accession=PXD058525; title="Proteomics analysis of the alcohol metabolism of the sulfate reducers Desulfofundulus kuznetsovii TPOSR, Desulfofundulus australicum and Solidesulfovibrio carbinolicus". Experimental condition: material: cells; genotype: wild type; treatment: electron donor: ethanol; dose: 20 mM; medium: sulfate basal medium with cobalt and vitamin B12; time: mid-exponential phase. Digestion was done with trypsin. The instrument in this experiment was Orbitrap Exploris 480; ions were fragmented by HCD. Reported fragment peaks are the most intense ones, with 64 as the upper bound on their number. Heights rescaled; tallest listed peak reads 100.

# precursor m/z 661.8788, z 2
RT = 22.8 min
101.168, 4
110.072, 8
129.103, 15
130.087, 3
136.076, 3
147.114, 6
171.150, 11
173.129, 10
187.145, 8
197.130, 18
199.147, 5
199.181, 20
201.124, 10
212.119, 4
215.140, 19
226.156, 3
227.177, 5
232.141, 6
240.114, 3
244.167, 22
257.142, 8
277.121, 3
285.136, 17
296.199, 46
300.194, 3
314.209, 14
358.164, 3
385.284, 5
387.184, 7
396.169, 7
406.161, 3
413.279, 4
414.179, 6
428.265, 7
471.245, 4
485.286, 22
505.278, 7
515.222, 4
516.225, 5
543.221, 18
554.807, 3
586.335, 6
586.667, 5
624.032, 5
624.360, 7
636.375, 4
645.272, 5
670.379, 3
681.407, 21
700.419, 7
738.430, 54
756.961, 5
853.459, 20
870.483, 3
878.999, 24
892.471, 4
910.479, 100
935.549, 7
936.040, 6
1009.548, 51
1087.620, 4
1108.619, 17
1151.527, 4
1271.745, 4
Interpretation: LTVVGDGPVGPVGR - 99%
Precursor error: +5.8 ppm
Share of listed intensity explained: 63%
Cleavages seen: 9 of 13
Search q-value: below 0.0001
Stretches of unproven order: L1-T2, P8-V9, P11-V12, G13-R14
Peak annotations:
  910.479 y10
  738.430 y8
  1009.548 y11
  296.199 b3-H2O
  485.286 y5
  681.407 y7
  853.459 y9
  215.140 b2
  197.130 b2-H2O
  1108.619 y12
  314.209 b3
  171.150 internal-VV-CO
  173.129 internal-TV-CO
  201.124 internal-TV
  187.145 a2
  505.278 y11²⁺
  428.265 y4
  232.141 y2
  199.147 internal-VV
  385.284 a4
  413.279 b4
  892.471 y10-H2O
  554.807 y12²⁺
  300.194 internal-TVV